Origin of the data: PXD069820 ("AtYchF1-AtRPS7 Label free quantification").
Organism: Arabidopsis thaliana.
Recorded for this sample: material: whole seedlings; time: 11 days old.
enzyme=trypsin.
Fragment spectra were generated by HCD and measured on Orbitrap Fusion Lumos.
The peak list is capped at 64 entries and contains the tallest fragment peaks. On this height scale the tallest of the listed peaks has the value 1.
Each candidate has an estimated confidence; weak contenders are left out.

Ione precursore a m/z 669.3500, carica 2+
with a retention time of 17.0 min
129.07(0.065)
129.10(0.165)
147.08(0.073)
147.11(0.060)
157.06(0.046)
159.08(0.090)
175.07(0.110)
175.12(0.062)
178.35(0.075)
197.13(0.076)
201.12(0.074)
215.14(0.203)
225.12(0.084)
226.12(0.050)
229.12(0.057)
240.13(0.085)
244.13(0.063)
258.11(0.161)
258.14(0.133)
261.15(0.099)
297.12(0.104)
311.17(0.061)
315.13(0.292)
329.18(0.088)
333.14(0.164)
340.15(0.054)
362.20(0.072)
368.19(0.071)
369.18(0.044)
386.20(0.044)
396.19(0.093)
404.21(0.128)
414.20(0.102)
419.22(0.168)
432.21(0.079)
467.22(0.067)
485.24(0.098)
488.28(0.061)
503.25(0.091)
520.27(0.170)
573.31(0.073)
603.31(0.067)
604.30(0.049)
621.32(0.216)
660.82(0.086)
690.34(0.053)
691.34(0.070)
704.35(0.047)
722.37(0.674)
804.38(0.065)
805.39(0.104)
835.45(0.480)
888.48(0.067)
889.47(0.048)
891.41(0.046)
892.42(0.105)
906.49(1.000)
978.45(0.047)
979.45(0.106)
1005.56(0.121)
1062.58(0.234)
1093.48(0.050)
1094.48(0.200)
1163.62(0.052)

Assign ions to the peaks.
147.11 y(1)
261.15 y(2)
362.20 y(3)
419.22 y(4)
520.27 y(5)
621.32 y(6)
722.37 y(7)
835.45 y(8)
906.49 y(9)
1005.56 y(10)
1062.58 y(11)
1163.62 y(12)
175.07 b(2)
333.14 b(4)
432.21 b(5)
503.25 b(6)
129.10 y(1)-H2O
244.13 y(2)-NH3
603.31 y(6)-H2O
704.35 y(7)-H2O
888.48 y(9)-H2O
889.47 y(9)-NH3
573.31 y(12)-H2O²⁺
157.06 b(2)-H2O
258.11 b(3)-H2O
315.13 b(4)-H2O
414.20 b(5)-H2O
485.24 b(6)-H2O
147.08 a(2)
404.21 a(5)
159.08 internal TG
197.13 internal IT-H2O
215.14 internal IT
240.13 internal TGV-H2O
258.14 internal TGV
329.18 internal TGVA

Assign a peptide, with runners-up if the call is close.
SSTGVAITTTGTNK [0.99]

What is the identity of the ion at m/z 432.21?
It is b(5) at m/z 432.21: the first 5 residues (SSTGV), charge 1+.